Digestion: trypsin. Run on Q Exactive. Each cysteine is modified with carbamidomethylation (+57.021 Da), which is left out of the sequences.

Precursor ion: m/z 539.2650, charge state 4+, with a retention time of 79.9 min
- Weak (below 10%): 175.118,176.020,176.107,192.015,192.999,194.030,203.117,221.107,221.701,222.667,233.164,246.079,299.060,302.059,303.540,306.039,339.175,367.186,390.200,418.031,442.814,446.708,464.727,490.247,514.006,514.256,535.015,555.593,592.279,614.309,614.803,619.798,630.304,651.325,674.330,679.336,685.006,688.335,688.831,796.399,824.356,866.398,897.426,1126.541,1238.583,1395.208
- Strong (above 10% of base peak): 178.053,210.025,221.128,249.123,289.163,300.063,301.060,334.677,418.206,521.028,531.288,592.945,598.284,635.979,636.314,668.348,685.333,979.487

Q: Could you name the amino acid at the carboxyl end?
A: Arginine (R)

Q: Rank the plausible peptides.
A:
1) TFIKDRYTSDMQHIENR: 0.99

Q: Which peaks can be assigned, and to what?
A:
175.118 y1
221.128 a2
249.123 b2
289.163 y2
334.677 y5++
390.200 y6-NH3++
418.206 y3
514.006 y16++++
514.256 y4-NH3
531.288 y4
535.015 parent-NH3++++
555.593 y13+++
598.284 y14+++
614.309 b10++
635.979 y15+++
636.314 y15+++ isotope
651.325 y5-NH3
668.348 y5
685.006 y16+++
796.399 y6
824.356 y13-NH3++